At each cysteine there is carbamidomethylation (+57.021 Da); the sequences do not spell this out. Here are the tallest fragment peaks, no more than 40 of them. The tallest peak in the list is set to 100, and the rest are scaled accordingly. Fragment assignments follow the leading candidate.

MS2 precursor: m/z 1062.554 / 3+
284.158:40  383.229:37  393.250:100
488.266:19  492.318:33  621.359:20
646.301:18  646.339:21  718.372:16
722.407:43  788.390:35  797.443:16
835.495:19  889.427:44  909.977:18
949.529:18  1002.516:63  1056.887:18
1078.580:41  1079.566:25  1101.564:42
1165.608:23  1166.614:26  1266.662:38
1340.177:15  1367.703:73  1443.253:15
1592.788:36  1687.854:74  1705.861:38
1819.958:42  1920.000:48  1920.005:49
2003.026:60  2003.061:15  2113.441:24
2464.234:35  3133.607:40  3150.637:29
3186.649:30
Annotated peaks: 393.250 [y(3)], 492.318 [y(4)], 621.359 [y(5)], 722.407 [y(6)], 835.495 [y(7)], 949.529 [y(8)], 1078.580 [y(9)], 1165.608 [y(10)], 1266.662 [y(11)], 1367.703 [y(12)], 797.443 [y(14)++], 488.266 [b(5)], 646.339 [b(7)], 889.427 [b(9)], 1002.516 [b(10)], 1101.564 [b(11)], 1592.788 [b(15)], 1705.861 [b(16)], 1920.000 [b(18)], 2464.234 [b(23)], 284.158 [b(3)-H2O], 383.229 [b(4)-H2O], 1687.854 [b(16)-H2O], 2003.026 [b(19)-H2O], 1056.887 [parent-NH3+++], 1166.614 [y(10) 13C]
First choice: SITVSSANEIVENFTLITTSENLTEVFVK (confidence 0.99)
PTMs: none
Elemental formula: C141H229N33O50
Calculated mass: 3184.6391 Da
Matched intensity: 73%
Species: Flavobacterium johnsoniae
Order not shown by the fragments: S1-S5, S6-A7, N8-E9, E12-T15, F27-K29

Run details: Species: Flavobacterium johnsoniae. The sample: medium: CYE medium. enzyme=trypsin. Instrument: timsTOF Pro.